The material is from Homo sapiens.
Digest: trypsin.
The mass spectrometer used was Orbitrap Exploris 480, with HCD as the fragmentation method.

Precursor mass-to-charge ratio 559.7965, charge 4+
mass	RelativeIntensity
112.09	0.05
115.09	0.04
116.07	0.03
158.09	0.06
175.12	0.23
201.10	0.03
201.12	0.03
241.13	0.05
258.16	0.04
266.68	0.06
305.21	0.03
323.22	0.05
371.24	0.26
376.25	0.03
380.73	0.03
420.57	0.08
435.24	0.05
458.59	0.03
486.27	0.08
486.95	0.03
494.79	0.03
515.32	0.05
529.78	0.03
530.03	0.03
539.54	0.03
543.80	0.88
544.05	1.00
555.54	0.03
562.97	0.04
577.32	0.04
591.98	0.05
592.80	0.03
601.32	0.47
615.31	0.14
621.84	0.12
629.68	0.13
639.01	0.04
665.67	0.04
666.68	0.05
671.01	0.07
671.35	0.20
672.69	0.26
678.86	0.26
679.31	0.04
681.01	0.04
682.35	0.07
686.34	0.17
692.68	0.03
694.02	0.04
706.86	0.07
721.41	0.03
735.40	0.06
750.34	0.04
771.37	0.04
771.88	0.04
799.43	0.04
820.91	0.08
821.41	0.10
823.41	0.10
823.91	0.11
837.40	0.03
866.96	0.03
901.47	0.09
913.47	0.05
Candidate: (tmtpro)-ARVEVERDNLAEDIM(ox)R, confident
Molecular formula: C86[13C]7H159N27[15N]2O32S; Monoisotopic mass: 2235.1602 Da; Intensity explained: 69%; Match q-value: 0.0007; Taxon: Homo sapiens; Neutral mass: 2235.157 Da; Order not shown by the fragments: V3-E4, V5-E6, R7-D8
Peak identities: 175.12 -> y(1) | 435.24 -> y(3) | 679.31 -> y(5) | 750.34 -> y(6) | 376.25 -> b(1) | 266.68 -> b(2)^2 | 380.73 -> b(4)^2 | 494.79 -> b(6)^2 | 420.57 -> b(8)^3 | 458.59 -> b(9)^3 | 562.97 -> b(12)^3 | 901.47 -> b(13)^2 | 601.32 -> b(13)^3 | 639.01 -> b(14)^3 | 158.09 -> y(1)-17 | 258.16 -> y(2)-64 | 371.24 -> y(3)-64 | 486.27 -> y(4)-64 | 615.31 -> y(5)-64 | 686.34 -> y(6)-64 | 799.43 -> y(7)-64 | 913.47 -> y(8)-64 | 515.32 -> b(2)-17 | 621.84 -> b(8)-17^2 | 678.86 -> b(9)-17^2 | 735.40 -> b(10)-17^2 | 543.80 -> precursor-64^4 | 555.54 -> precursor-17^4 | 112.09 -> immonium R-17 | 305.21 -> tag ion | 544.05 -> precursor-64^4 13C